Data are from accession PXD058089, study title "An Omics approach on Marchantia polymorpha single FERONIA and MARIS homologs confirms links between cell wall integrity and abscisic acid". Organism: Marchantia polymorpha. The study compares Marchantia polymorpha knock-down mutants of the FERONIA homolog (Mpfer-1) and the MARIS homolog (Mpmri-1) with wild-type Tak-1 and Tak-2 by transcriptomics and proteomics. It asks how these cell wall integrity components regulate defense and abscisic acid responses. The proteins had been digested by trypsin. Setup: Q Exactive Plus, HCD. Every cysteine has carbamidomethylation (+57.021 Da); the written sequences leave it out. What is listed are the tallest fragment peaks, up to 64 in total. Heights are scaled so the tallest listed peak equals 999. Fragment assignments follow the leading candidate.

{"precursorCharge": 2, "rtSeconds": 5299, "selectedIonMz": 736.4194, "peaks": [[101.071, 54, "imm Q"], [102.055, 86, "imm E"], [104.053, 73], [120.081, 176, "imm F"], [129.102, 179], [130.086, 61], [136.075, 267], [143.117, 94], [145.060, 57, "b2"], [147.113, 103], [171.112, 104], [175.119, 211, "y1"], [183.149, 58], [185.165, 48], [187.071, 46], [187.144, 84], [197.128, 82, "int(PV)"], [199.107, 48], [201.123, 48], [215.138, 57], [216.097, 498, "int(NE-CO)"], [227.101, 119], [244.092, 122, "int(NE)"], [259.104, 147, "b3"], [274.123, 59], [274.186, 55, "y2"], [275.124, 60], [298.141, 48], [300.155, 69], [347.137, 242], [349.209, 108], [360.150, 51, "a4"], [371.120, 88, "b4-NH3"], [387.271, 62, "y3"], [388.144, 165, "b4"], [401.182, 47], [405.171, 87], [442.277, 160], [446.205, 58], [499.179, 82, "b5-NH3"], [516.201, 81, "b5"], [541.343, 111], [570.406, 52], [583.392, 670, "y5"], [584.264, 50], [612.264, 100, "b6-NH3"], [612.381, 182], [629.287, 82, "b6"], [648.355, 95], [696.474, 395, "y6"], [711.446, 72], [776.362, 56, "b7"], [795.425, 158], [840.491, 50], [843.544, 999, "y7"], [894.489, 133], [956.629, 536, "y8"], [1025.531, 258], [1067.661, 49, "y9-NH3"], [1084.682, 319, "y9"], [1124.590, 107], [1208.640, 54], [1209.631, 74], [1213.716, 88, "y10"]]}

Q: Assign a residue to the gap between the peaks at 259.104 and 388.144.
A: Gap 129.040: glutamate (E), residue mass 129.043.

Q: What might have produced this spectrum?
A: SGNEQLFLPVLVR - confident

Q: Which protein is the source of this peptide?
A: Uncharacterized protein (AXG93_2752s1650, A0A176VTM5), residues 344 to 356.

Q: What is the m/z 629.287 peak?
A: The ion b6 gives the peak at m/z 629.287; it corresponds to the first 6 residues (SGNEQL), charge 1+.

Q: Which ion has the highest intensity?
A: m/z 843.544 is due to y7, that is, the last 7 residues (FLPVLVR), charge 1+.